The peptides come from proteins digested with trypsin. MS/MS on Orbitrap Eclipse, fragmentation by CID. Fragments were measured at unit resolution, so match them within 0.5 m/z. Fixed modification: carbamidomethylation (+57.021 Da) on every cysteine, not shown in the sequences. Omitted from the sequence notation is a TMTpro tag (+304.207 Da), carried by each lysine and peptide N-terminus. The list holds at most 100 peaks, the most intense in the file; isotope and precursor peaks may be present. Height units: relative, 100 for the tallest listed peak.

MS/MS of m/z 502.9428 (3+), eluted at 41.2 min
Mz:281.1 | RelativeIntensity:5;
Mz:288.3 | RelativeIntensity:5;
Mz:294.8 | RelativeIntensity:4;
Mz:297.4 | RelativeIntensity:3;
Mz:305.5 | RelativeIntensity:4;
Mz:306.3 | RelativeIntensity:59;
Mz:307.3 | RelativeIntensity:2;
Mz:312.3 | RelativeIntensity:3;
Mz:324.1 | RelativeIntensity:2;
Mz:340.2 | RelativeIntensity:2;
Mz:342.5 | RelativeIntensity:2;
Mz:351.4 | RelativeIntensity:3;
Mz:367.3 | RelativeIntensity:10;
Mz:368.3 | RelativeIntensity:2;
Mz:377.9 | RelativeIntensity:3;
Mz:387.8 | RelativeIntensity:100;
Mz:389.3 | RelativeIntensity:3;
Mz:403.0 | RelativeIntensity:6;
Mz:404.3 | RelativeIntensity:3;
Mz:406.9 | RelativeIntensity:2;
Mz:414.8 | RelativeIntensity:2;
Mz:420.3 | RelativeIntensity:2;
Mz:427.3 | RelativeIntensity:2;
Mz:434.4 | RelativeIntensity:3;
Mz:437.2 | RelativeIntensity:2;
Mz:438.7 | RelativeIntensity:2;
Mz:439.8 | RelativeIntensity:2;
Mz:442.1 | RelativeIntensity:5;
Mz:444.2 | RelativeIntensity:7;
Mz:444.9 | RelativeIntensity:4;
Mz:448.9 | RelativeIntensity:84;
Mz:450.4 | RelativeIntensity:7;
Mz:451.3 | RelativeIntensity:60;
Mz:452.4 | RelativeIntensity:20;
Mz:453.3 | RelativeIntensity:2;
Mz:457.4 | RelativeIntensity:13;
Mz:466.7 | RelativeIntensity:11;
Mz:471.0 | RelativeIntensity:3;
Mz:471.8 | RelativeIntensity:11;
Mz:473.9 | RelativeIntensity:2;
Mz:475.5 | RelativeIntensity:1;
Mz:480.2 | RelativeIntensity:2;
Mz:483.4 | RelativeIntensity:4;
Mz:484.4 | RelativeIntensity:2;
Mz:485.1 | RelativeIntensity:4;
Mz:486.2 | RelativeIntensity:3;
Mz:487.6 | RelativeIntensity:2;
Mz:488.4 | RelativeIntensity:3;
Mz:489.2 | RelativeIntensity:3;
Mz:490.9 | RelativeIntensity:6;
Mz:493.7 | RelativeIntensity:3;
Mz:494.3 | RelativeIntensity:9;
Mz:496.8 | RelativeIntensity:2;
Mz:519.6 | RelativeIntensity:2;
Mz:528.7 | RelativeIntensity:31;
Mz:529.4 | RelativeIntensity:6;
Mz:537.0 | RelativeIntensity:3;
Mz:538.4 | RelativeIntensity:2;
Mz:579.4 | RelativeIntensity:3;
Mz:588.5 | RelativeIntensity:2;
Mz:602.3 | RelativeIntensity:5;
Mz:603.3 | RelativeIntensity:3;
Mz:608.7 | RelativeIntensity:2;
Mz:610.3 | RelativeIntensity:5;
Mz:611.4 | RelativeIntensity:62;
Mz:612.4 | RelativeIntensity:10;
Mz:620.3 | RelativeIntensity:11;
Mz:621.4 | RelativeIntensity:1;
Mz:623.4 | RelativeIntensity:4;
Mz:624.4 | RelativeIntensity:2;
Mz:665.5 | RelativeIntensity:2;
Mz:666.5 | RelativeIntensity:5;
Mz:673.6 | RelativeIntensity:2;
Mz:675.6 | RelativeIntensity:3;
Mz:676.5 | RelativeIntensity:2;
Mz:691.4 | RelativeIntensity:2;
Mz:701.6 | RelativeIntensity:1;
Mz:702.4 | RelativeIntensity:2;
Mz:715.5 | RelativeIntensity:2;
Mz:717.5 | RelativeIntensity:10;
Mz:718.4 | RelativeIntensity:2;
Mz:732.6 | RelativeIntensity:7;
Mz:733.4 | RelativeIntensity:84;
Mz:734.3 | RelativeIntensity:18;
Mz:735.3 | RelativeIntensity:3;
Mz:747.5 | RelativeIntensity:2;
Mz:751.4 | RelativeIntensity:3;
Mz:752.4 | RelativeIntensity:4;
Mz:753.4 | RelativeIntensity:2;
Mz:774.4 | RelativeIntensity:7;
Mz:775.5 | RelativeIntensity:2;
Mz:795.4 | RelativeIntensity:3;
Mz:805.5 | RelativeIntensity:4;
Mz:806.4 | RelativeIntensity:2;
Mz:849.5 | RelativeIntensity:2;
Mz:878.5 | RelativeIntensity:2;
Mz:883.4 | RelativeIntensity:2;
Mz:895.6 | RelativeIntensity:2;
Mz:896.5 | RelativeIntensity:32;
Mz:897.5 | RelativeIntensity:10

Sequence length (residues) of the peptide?
It has 7 residues.

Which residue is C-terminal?
K (lysine).

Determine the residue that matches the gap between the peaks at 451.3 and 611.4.
Here the gap is 160.1, a match for cysteine (C) with carbamidomethylation with its residue mass of 160.0.

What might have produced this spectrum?
1) EGEIYCK: 99%

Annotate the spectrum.
306.3 -> y2²⁺, 367.3 -> b4²⁺, 387.8 -> y3²⁺, 448.9 -> b5²⁺, 451.3 -> y1, 452.4 -> y1 M+1, 528.7 -> b6²⁺, 602.3 -> b3-H2O, 611.4 -> y2, 612.4 -> y2 M+1, 620.3 -> b3, 621.4 -> b3 M+1, 733.4 -> b4, 734.3 -> b4 M+1, 774.4 -> y3, 775.5 -> y3 M+1, 896.5 -> b5, 897.5 -> b5 M+1